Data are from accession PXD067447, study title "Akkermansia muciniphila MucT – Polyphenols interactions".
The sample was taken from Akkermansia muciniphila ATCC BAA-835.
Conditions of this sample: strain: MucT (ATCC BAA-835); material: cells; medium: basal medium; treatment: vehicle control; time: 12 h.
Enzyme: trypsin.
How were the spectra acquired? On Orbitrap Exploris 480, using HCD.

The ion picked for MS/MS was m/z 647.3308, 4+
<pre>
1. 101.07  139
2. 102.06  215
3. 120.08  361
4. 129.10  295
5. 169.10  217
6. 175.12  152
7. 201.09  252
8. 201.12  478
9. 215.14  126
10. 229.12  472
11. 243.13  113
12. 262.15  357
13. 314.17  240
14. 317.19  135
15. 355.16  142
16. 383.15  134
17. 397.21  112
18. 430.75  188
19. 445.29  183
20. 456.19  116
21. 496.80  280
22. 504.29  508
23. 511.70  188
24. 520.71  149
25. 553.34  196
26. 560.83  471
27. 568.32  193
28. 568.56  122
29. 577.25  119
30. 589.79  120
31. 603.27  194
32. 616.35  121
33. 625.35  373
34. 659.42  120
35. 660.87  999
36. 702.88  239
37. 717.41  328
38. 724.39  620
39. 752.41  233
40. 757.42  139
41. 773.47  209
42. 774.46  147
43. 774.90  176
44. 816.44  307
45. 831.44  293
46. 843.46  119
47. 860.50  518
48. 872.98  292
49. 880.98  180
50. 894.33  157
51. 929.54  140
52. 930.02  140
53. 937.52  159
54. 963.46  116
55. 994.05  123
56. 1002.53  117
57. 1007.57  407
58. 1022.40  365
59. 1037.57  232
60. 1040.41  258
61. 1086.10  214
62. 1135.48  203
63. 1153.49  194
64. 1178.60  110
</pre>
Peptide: EDGVMHDQQLIAELFSNTIKAAR (prob. 50%) or EDGVMHDQQIIAELFSNTIKAAR (prob. 50%)
Matched peaks under the best match: 660.87 -> y12++, 860.50 -> y8, 504.29 -> y9++, 560.83 -> y10++, 1007.57 -> y9, 625.35 -> y11++, 1022.40 -> b9-H2O, 120.08 -> imm. F, 717.41 -> y13++, 1040.41 -> b9, 201.09 -> int(AE), 314.17 -> int(IAE), 102.06 -> a1, 773.47 -> y7, 1135.48 -> b10-H2O, 1153.49 -> b10, 430.75 -> y8++, 511.70 -> b9-H2O++, 445.29 -> y4, 894.33 -> b8-H2O, 175.12 -> y1, 520.71 -> b9++, 101.07 -> imm. Q, 317.19 -> y3, 383.15 -> b4-H2O, 215.14 -> int(TI), 616.35 -> y11-H2O++, 659.42 -> y6, 577.25 -> b10++, 843.46 -> y8-NH3, 243.13 -> int(EL)